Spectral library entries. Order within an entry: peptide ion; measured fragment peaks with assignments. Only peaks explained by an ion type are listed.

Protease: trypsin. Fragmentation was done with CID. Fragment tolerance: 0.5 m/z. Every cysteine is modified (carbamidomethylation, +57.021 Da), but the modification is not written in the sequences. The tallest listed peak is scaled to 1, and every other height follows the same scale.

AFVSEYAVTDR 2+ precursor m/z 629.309
Peak: 219.09, Intensity: 0.255 b2
Peak: 272.99, Intensity: 0.209 y2-17
Peak: 290.11, Intensity: 0.447 y2 or a3
Peak: 318.15, Intensity: 0.249 b3
Peak: 391.15, Intensity: 0.999 y3
Peak: 392.12, Intensity: 0.227 y3 isotope
Peak: 490.10, Intensity: 0.714 y4
Peak: 516.20, Intensity: 0.305 b5-18
Peak: 520.11, Intensity: 0.279 y9^2+
Peak: 534.19, Intensity: 0.343 b5
Peak: 561.16, Intensity: 0.517 y5
Peak: 562.14, Intensity: 0.221 y5 isotope
Peak: 697.25, Intensity: 0.329 b6
Peak: 724.26, Intensity: 0.572 y6
Peak: 768.21, Intensity: 0.229 b7
Peak: 867.29, Intensity: 0.437 b8
Peak: 940.26, Intensity: 1.000 y8
Peak: 941.17, Intensity: 0.714 y8 isotope
Peak: 968.34, Intensity: 0.304 b9
Peak: 1039.40, Intensity: 0.341 y9
Peak: 1040.36, Intensity: 0.257 y9 isotope
Estimated confidence: 0.99